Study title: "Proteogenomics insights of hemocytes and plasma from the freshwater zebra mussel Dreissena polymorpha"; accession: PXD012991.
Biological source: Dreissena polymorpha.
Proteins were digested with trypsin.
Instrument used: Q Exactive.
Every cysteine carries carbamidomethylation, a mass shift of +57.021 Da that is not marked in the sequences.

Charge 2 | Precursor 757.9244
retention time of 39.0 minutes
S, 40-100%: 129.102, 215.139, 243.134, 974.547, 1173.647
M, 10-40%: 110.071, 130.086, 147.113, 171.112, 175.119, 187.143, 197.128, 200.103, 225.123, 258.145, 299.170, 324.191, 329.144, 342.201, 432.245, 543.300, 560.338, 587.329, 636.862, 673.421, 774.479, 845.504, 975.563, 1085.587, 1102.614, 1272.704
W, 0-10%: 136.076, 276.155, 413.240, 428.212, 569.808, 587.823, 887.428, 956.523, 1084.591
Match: EIVAQEATLKGVEK, 0.99
Modified residues: none | Formula: C66H115N17O23 | Error: -0.6 ppm | Backbone bonds with an ion: 11 of 13 | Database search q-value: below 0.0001 | Taxon: Dreissena polymorpha | Order taken from the database: E1-I2, G11-V12
Ions assigned:
147.113 y(1)+ +K
276.155 y(2)+ +E
432.245 y(4)+ +GV
560.338 y(5)+ +K
673.421 y(6)+ +L
774.479 y(7)+ +T
845.504 y(8)+ +A
974.547 y(9)+ +E
1102.614 y(10)+ +Q
1173.647 y(11)+ +A
587.329 y(11)++
1272.704 y(12)+ +V
636.862 y(12)++
243.134 b(2)+ +EI
342.201 b(3)+ +V
413.240 b(4)+ +A
129.102 y(1)-H2O+
130.086 y(1)-NH3+
258.145 y(2)-H2O+
956.523 y(9)-H2O+
1084.591 y(10)-H2O+
1085.587 y(10)-NH3+
543.300 y(10)-NH3++
225.123 b(2)-H2O+
324.191 b(3)-H2O+
215.139 a(2)+
171.112 int(VA)
200.103 int(AQ)
299.170 int(VAQ)
329.144 int(AQE)
428.212 int(VAQE)